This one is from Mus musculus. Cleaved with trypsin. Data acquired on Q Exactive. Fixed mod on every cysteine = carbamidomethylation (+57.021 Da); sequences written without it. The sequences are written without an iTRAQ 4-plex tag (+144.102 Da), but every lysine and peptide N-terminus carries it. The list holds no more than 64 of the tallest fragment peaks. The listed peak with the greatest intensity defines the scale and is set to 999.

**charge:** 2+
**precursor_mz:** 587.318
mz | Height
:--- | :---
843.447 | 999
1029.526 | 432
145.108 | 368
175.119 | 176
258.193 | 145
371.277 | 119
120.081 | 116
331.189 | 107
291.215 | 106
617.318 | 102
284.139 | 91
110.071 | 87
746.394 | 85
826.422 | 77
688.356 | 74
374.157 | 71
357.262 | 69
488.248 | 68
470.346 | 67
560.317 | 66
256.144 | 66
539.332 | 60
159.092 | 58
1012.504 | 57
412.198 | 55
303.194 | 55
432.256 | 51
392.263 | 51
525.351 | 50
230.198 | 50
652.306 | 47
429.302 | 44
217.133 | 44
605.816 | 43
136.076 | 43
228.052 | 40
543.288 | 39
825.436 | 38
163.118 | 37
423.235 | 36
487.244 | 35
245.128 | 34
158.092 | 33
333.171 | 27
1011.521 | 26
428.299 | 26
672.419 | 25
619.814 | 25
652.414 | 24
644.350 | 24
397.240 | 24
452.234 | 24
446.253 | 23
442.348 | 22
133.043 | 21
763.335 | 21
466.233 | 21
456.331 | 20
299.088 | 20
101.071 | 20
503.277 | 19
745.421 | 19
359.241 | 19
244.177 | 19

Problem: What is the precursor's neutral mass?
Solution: Neutral mass = 2 × (m/z − 1.00728) = 1172.621 Da.

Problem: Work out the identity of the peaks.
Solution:
175.119 y1
432.256 y4
560.317 y5
746.394 y6
843.447 y7
331.189 b1
158.092 y1-NH3
543.288 y5-NH3
825.436 y7-H2O
826.422 y7-NH3
303.194 a1
412.198 int PWQ
101.071 immonium Q
159.092 immonium W
145.108 intact tag

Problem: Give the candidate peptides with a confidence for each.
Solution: WPWQGSLR (confidence 99%)

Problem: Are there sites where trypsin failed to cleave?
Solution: Count: 0.

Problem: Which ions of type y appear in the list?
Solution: y1, y4, y5, y6 and y7.